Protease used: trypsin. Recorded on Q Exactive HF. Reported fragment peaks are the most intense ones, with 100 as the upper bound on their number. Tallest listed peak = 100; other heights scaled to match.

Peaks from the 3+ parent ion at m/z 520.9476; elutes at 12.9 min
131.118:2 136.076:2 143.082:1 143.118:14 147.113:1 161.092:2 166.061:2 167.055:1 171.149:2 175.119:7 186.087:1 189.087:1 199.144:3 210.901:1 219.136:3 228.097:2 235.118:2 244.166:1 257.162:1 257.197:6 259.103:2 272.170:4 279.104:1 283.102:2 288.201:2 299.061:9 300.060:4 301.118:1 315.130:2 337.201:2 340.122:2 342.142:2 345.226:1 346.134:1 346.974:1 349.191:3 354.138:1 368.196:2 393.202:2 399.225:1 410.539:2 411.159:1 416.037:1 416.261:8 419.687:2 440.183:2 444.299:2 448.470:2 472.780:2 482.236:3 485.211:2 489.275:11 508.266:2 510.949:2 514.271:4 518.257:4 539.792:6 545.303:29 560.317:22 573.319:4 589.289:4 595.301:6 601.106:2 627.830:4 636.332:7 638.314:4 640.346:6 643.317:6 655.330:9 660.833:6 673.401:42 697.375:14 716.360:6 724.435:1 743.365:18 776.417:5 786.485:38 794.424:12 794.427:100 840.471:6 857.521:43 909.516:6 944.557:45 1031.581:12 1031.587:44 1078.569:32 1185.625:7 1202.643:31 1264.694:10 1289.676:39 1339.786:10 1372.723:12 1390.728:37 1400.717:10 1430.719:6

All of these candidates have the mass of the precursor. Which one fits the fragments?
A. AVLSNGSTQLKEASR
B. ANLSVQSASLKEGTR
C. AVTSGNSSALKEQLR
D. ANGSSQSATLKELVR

C, that is, AVTSGNSSALKEQLR.

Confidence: 0.99
Interpreted peaks: {"a2": 143.118, "internal TS-CO": 161.092, "y1": 175.119, "internal TS": 189.087, "a3": 244.166, "internal SGN": 259.103, "y2": 288.201, "y5²⁺": 337.201, "internal SGNS": 346.134, "y3": 416.261, "y8²⁺": 472.780, "y4": 545.303, "y10²⁺": 573.319, "y12-H2O²⁺": 636.332, "y5": 673.401, "y6": 786.485, "y7": 857.521, "y8": 944.557, "y9": 1031.587, "y11-NH3": 1185.625, "y11": 1202.643, "y12": 1289.676, "y13-H2O": 1372.723, "y13": 1390.728}